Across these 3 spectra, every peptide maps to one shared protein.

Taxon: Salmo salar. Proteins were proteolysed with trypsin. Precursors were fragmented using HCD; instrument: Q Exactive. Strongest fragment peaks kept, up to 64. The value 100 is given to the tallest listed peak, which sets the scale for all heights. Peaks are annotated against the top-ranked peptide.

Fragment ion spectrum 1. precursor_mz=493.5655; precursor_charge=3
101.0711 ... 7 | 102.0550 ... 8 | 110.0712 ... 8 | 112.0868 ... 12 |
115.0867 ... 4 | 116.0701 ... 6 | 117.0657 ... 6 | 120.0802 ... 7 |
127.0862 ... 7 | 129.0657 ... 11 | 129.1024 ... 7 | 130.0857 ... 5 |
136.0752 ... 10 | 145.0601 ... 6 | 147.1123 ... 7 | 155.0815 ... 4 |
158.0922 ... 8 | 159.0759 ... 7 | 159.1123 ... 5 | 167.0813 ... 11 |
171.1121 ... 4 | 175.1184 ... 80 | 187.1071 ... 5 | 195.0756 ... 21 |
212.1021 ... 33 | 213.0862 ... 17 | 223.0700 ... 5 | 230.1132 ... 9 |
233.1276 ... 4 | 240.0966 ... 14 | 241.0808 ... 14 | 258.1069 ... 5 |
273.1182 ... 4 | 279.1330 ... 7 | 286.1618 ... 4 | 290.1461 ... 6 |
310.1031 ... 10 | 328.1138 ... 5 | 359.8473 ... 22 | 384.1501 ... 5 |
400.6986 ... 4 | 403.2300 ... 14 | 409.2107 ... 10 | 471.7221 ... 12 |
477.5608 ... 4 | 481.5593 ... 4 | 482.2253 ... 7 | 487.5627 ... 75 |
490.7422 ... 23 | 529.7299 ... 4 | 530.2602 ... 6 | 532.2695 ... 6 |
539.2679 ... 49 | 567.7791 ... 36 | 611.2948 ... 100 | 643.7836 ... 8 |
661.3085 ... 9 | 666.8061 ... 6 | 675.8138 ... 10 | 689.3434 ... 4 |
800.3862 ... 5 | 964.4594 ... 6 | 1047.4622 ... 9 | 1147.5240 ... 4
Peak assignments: 175.1184 = y1 | 290.1461 = y2 | 403.2300 = y3 | 532.2695 = y4 | 661.3085 = y5 | 409.2107 = y6++ | 490.7422 = y7++ | 539.2679 = y8++ | 567.7791 = y9++ | 611.2948 = y10++ | 675.8138 = y11++ | 258.1069 = b2 | 158.0922 = y1-NH3 | 273.1182 = y2-NH3 | 800.3862 = y6-NH3 | 400.6986 = y6-NH3++ | 482.2253 = y7-NH3++ | 530.2602 = y8-H2O++ | 666.8061 = y11-H2O++ | 240.0966 = b2-H2O | 241.0808 = b2-NH3 | 328.1138 = b3-NH3 | 384.1501 = b4-H2O | 529.7299 = b9-H2O++ | 643.7836 = b11-H2O++ | 101.0711 = a1 | 230.1132 = a2 | 487.5627 = precursor-H2O+++ | 117.0657 = int. SG-CO | 127.0862 = int. GP-CO | 145.0601 = int. SG | 155.0815 = int. GP | 102.0550 = immonium E | 112.0868 = immonium R-NH3 | 136.0752 = immonium Y
Rank 1: QESGPYREEIDR (prob. 99%)

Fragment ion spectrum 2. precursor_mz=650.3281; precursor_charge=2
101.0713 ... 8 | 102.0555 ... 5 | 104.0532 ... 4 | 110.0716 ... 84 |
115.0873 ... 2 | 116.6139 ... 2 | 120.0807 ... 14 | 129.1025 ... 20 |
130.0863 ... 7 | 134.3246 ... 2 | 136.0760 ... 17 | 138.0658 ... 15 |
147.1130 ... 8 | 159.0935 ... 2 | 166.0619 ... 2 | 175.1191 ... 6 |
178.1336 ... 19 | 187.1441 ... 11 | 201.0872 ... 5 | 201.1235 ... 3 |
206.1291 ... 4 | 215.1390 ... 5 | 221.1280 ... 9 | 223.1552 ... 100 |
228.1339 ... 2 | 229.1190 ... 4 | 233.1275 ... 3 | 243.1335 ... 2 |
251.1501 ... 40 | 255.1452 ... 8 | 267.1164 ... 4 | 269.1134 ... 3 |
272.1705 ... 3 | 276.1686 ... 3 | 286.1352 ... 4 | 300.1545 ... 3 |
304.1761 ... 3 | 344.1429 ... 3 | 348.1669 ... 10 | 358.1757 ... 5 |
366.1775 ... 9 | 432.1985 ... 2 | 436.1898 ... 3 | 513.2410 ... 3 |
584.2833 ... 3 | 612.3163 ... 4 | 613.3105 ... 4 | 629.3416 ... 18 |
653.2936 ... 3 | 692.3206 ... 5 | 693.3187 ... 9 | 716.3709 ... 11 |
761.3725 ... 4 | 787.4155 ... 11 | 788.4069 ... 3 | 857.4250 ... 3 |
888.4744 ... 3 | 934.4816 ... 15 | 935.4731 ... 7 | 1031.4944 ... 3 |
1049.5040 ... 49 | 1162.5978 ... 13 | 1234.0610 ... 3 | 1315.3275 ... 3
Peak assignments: 175.1191 = y1 | 272.1705 = y2 | 629.3416 = y5 | 716.3709 = y6 | 787.4155 = y7 | 934.4816 = y8 | 1049.5040 = y9 | 1162.5978 = y10 | 251.1501 = b2 | 366.1775 = b3 | 513.2410 = b4 | 584.2833 = b5 | 255.1452 = y2-NH3 | 612.3163 = y5-NH3 | 1031.4944 = y9-H2O | 348.1669 = b3-H2O | 223.1552 = a2 | 201.1235 = int. ID-CO | 229.1190 = int. ID | 358.1757 = int. PPY | 110.0716 = immonium H | 120.0807 = immonium F | 136.0760 = immonium Y
Rank 1: HIDFASPPYPR (prob. 99%)

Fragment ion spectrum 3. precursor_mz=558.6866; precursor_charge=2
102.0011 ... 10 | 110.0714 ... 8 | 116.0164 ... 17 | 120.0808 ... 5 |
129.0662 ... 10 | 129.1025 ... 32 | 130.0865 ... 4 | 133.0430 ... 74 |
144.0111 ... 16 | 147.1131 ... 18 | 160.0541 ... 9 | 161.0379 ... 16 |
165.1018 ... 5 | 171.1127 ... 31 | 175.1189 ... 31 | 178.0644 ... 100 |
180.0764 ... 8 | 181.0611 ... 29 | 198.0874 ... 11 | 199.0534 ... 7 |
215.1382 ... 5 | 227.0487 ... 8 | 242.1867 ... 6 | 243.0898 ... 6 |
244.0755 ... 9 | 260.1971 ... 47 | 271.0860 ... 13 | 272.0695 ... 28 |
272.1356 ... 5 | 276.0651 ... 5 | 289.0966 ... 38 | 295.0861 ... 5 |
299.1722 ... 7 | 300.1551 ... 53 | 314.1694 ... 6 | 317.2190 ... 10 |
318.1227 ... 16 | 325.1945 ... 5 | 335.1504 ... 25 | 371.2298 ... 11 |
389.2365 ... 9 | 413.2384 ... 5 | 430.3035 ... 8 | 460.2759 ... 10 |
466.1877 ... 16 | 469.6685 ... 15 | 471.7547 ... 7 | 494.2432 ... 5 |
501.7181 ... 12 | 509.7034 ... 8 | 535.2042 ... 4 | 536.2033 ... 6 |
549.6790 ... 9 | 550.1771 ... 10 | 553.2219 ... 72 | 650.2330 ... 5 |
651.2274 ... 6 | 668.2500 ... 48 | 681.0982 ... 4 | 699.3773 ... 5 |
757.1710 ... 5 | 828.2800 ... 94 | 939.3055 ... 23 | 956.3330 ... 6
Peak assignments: 175.1189 = y1 | 335.1504 = y2 | 466.1877 = y3 | 553.2219 = y4 | 668.2500 = y5 | 828.2800 = y6 | 956.3330 = y7 | 289.0966 = b2 | 318.1227 = y2-NH3 | 650.2330 = y5-H2O | 651.2274 = y5-NH3 | 939.3055 = y7-NH3 | 469.6685 = y7-H2O++ | 271.0860 = b2-H2O | 272.0695 = b2-NH3 | 133.0430 = a1 | 549.6790 = precursor-H2O++ | 550.1771 = precursor-NH3++ | 276.0651 = int. C[Carbamidomethyl]D
Rank 1: C[Carbamidomethyl]QC[Carbamidomethyl]DSMC[Carbamidomethyl]R (prob. 99%)

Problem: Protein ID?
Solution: Vitronectin b isoform X1 (vtnb, A0ABM3EP01).

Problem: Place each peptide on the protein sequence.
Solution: CQCDSMCR (35-42), HIDFASPPYPR (428-438), QESGPYREEIDR (449-460).

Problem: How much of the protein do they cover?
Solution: The coverage comes to 31 of 469 residues, or 7%.